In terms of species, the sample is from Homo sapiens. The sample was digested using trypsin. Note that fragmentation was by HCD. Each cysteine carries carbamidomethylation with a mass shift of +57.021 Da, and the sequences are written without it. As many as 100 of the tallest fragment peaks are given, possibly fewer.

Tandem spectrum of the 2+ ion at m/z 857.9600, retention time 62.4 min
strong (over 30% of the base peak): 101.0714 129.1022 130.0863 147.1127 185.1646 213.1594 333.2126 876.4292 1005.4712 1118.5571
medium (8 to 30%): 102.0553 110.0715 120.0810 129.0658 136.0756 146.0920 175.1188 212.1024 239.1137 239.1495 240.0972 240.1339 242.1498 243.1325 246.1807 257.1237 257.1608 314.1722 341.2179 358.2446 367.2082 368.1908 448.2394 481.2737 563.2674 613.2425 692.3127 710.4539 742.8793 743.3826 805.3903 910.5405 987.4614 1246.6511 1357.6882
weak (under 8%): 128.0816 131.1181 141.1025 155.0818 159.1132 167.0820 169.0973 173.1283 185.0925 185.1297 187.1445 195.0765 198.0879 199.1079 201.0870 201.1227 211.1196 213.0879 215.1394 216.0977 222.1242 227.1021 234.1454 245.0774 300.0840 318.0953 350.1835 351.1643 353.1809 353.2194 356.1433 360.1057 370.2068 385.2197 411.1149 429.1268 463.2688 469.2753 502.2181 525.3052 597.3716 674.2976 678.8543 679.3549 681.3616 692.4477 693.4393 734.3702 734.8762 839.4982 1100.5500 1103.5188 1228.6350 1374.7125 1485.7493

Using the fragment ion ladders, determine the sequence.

For precursor m/z 857.9600 and charge 2+: neutral mass 1713.905 Da.

y series, C-terminal end first, starting from the mass of water plus a proton (19.018):
y1 147.1127: +128.0949 = K
y2 246.1807: +99.0680 = V
y3 333.2126: +87.0319 = S
y4 448.2394: +115.0268 = D
y5 563.2674: +115.0280 = D
y6 692.3127: +129.0453 = E
y7 805.3903: +113.0776 = L/I
y8 876.4292: +71.0389 = A
y9 1005.4712: +129.0420 = E
y10 1118.5571: +113.0859 = L/I
y11 1246.6511: +128.0940 = K
y12 1374.7125: +128.0614 = Q
What remains between the final y ion and the whole peptide (MH+)? 340.20 = a stretch that the mass alone does not identify

b ladder from the N-terminus, baseline proton = 1.007:
b2 213.1594: +212.1521 = possibly L/I + V
b3 341.2179: +128.0585 = Q
b4 469.2753: +128.0574 = Q
b5 597.3716: +128.0963 = K
b6 710.4539: +113.0823 = L/I
b7 839.4982: +129.0443 = E
b8 910.5405: +71.0423 = A

Reading, N- to C-terminus: <gap 212.1521>QQKLEALEDDSVK (unresolved stretches are given as masses). L = Leu or Ile.

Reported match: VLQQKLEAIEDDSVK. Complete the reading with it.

VL accounts for the 212.1521 gap (calc. 212.152).
Its calculated mass is 1713.915 Da, and the precursor gives 1713.905.

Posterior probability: 0.90
Fragment ions: {"imm Q": 101.07, "imm E": 102.06, "y1-H2O": 129.10, "y1-NH3": 130.09, "y1": 147.11, "internal AI": 185.13, "a2": 185.16, "internal EA": 201.09, "b2": 213.16, "internal LE-CO": 215.14, "internal LQ": 242.15, "internal LE": 243.13, "internal ED": 245.08, "y2": 246.18, "internal QQ": 257.12, "internal QK": 257.16, "internal DDS-H2O": 300.08, "internal LEA": 314.17, "internal DDS": 318.10, "y3": 333.21, "b3": 341.22, "internal EDD": 360.11, "internal LQQ": 370.21, "internal QQK": 385.22, "y4": 448.24, "b4": 469.28, "y5": 563.27, "b5": 597.37, "y6-H2O": 674.30, "y12-H2O^2": 678.85, "y12-H2O^2 13C": 679.35, "y6": 692.31, "b6-H2O": 692.45, "b6": 710.45, "y13-H2O^2": 742.88, "y13-H2O^2 13C": 743.38, "y7": 805.39, "b7": 839.50, "y8": 876.43, "b8": 910.54, "y9-H2O": 987.46, "y9": 1005.47, "y10-H2O": 1100.55, "y10": 1118.56, "y11-H2O": 1228.64, "y11": 1246.65, "y12-NH3": 1357.69, "y12": 1374.71, "y13-NH3": 1485.75}